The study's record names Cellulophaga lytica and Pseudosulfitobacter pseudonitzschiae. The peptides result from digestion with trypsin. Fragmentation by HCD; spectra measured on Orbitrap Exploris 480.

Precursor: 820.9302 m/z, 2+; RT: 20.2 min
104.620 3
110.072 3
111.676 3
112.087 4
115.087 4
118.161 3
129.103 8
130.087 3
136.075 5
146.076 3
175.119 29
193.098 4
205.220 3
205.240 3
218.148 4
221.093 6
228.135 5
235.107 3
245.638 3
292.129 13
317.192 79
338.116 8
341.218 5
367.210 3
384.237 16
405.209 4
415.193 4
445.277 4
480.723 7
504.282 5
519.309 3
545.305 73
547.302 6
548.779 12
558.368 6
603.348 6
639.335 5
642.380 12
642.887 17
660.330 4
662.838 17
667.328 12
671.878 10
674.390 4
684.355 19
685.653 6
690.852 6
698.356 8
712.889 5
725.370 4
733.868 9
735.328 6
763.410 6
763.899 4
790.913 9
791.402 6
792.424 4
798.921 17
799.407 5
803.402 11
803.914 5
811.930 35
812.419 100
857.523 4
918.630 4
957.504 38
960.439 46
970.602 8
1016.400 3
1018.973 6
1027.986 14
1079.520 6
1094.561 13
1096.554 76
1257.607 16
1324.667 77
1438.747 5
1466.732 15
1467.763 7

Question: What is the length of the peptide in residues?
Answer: 15 residues.

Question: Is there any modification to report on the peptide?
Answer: No, none.

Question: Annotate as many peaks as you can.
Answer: 175.12: y1, 317.19: y3, 545.31: y5, 660.33: y6, 957.50: y9, 1094.56: y10, 1257.61: y11, 763.90: y13^2, 792.42: y14^2, 228.14: b3, 384.24: b4, 547.30: b5, 684.36: b6, 1096.55: b10, 548.78: b10^2, 1324.67: b12, 662.84: b12^2, 698.36: b13^2, 1466.73: b14, 733.87: b14^2, 415.19: y4-NH3, 367.21: b4-NH3, 667.33: b6-NH3, 763.41: b7-H2O, 1079.52: b10-NH3, 725.37: b14-NH3^2, 1438.75: a14, 811.93: precursor-H2O^2, 812.42: precursor-NH3^2, 110.07: imm. H, 112.09: imm. R-NH3, 136.08: imm. Y

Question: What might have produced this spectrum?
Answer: GGLRYHPTVDIDAAR, probability 99%

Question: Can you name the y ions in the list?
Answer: y1, y3, y5, y6, y9, y10, y11, y13 and y14.

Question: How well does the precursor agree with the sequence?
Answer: Theoretical m/z 820.9288; mass error +1.7 ppm.

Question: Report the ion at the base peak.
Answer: The ion precursor-NH3^2 accounts for m/z 812.419: the whole peptide after loss of ammonia.

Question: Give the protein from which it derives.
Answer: Glutamate dehydrogenase (Celly_1161, F0RFP1, Cellulophaga lytica), residues 77 to 91.